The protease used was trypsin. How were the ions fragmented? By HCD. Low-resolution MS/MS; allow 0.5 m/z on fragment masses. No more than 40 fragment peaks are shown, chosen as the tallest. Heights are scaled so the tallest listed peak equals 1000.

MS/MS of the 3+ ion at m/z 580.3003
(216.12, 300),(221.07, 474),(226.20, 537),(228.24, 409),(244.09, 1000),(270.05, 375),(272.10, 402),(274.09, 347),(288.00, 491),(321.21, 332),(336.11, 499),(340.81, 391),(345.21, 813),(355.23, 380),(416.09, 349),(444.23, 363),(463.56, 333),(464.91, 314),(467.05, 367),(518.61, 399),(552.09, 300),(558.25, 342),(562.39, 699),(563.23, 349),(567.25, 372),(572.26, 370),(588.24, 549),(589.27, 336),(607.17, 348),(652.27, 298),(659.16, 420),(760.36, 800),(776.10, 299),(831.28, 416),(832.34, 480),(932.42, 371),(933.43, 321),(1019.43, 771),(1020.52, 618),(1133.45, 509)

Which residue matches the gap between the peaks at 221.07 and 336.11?
The peaks are 115.04 apart, matching aspartate (D) with residue mass 115.03.

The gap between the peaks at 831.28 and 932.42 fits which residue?
Observed difference: 101.14. Matching residue: threonine (T). Residue mass: 101.05.

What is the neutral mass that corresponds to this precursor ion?
It comes to 1737.879 Da, via (m/z − 1.00728) × 3.

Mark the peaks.
- 244.09: y2
- 588.24: y5
- 659.16: y6
- 760.36: y7
- 831.28: y8
- 416.09: y8^2
- 932.42: y9
- 467.05: y9^2
- 1019.43: y10
- 652.27: y13^2
- 221.07: b2
- 336.11: b3
- 607.17: b6
- 567.25: y11^2 or b12-18^2
- 1020.52: y10+i

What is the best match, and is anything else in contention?
YGDTAVLSTATASKEPK
ID confidence: 99%

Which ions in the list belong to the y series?
y2, y5, y6, y7, y8, y9, y10 and y13.

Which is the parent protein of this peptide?
Polyribonucleotide nucleotidyltransferase (pnp, P50849), residues 36 to 52.

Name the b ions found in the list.
b2, b3 and b6.